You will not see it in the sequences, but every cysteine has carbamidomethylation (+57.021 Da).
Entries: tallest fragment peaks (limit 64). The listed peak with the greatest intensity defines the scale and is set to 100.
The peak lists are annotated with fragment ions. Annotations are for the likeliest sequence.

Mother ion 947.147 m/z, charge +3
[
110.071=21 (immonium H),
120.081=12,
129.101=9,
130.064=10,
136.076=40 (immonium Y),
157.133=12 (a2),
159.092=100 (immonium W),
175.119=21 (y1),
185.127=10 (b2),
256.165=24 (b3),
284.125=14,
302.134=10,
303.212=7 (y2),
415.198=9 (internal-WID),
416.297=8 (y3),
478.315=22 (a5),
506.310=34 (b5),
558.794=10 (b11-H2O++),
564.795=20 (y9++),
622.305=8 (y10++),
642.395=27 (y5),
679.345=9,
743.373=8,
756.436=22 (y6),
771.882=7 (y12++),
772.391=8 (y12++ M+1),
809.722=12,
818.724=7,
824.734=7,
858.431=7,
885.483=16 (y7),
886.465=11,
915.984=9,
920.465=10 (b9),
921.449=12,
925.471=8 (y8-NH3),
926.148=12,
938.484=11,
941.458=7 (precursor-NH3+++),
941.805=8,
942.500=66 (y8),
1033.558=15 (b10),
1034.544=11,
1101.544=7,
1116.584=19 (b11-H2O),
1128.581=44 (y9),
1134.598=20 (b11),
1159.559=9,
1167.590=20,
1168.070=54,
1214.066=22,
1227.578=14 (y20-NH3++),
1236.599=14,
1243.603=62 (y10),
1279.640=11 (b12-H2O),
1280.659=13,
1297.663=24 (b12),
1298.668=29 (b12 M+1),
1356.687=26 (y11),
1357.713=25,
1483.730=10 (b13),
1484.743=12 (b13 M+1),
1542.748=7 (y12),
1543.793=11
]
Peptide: AIALHPEMGLTYWIDWGENPEIKR, probability 99%
Bond coverage: 17 of 23
Residues whose order the peaks leave open: A1-I2, L4-H5, P6-G9, P20-E21

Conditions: The sample: run type: standard. Peptide fragmentation: HCD. No biological sample was used; the peptides were synthesised.